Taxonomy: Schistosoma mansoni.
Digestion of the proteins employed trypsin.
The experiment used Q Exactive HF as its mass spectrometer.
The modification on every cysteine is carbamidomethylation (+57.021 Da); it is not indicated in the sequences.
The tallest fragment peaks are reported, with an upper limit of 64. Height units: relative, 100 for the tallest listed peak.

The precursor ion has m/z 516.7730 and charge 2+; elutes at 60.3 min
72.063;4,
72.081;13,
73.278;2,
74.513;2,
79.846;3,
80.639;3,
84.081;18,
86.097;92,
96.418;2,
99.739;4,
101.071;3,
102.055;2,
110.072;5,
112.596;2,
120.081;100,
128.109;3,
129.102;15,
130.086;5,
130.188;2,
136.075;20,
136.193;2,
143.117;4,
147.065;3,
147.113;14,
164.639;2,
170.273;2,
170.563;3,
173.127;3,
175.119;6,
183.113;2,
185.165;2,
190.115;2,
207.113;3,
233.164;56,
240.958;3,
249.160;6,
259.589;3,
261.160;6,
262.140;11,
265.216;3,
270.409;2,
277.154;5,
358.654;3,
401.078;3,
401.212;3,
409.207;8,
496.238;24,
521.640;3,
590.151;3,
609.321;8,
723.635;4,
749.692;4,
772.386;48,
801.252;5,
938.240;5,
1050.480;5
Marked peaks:
84.081 imm K-17
86.097 imm L/I
120.081 imm F
129.102 y1-18
130.086 y1-17
136.075 imm Y
147.113 y1
233.164 a2
249.160 internal IY-28
261.160 b2
262.140 y2
277.154 internal IY
409.207 y3
496.238 y4
609.321 y5
772.386 y6
Putative peptide: FIYLSFDK [99%]
Mods: none | Explained intensity: 77% | Bond coverage: 6 of 7 | Species: Schistosoma mansoni | Neutral mass: 1031.531 Da